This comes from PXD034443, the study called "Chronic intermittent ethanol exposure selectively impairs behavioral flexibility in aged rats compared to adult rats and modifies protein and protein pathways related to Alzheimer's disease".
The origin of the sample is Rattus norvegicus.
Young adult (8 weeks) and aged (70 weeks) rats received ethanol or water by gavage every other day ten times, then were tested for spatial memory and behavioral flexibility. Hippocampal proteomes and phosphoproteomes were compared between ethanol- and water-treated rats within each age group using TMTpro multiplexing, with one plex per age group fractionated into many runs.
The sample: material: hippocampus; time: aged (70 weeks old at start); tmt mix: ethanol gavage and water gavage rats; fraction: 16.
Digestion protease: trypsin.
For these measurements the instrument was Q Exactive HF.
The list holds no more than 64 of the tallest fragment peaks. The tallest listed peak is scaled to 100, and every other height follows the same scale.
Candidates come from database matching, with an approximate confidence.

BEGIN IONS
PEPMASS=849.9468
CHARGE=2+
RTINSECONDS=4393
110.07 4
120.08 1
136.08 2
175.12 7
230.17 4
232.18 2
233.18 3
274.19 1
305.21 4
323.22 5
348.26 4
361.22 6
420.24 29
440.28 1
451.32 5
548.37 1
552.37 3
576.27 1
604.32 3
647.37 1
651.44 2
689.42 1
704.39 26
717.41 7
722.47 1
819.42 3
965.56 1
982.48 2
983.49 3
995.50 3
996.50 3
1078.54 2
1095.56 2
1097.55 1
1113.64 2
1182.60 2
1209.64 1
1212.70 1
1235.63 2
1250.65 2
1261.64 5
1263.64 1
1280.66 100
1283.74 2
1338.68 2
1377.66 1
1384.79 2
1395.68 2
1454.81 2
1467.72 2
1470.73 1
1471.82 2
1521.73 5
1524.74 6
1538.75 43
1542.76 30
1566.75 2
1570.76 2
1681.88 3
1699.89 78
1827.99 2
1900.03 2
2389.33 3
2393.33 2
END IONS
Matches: {"[+304.2071]-DPSIYDTLESVR": "99%"}
Modified residues: a TMTpro tag on the N-terminus
Molecular formula: C68[13C]7H120N16[15N]2O26
Monoisotopic mass: 1697.8797 Da
Error: -0.4 ppm
Bond coverage: 10 of 11
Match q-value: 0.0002
Order taken from the database: T7-L8
Fragment assignments:
ion	m/z
Imm-Y	136.08
y1	175.12
y2	274.19
intact tag	305.21
y3	361.22
b1	420.24
int(PSIYD)	576.27
b3	604.32
a4	689.42
y6	704.39
b4	717.41
y7	819.42
y8	982.48
b6	995.50
b6 iso1	996.50
b7-H2O	1078.54
y9	1095.56
y10	1182.60
b8	1209.64
y11-H2O	1261.64
b9	1338.68